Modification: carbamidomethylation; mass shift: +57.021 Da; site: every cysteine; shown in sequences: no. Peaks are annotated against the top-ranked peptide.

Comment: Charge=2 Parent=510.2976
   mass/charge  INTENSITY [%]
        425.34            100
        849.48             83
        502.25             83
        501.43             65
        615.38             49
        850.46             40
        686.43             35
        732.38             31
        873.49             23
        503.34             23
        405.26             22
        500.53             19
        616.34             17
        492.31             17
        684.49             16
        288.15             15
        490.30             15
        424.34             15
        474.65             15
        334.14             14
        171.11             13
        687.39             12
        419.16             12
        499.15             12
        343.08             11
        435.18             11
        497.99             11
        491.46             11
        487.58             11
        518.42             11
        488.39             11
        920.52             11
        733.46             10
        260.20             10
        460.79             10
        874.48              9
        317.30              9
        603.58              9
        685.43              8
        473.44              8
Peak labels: 260.20 y2+ | 317.30 y3+ | 502.25 y5+ | 615.38 y6+ | 686.43 y7+ | 849.48 y8+ | 425.34 y8++ | 920.52 y9+ | 460.79 y9++ | 171.11 b2+ | 334.14 b3+ | 405.26 b4+ | 518.42 b5+ | 873.49 b9+ | 490.30 a5+ | 501.43 p-H2O++ | 503.34 y5+ isotope | 616.34 y6+ isotope | 687.39 y7+ isotope | 850.46 y8+ isotope | 874.48 b9+ isotope
Proposed sequence: VAYALGQGLK
Assignment confidence: confident
Alternative assignments: none close
Molecular formula: C47H78N12O13
Theoretical neutral mass: 1018.5811 Da
Protein's organism: Ceratopteris richardii
Measured neutral mass: 1018.581 Da
Order taken from the database: G6-Q7

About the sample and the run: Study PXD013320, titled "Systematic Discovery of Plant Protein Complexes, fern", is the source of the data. Sample from Ceratopteris richardii. Native protein complexes of fern (Ceratopteris richardii) frond extract were separated by size exclusion chromatography to profile co-fractionating proteins. Runs are consecutive fractions of a single separation, with no treatment comparison. Recorded for this sample: run type: fraction series; material: frond extract; extract: native extract, size exclusion chromatography. The peptides result from digestion with trypsin. MS instrument: Orbitrap Fusion. Fragments were measured at unit resolution, so match them within 0.5 m/z.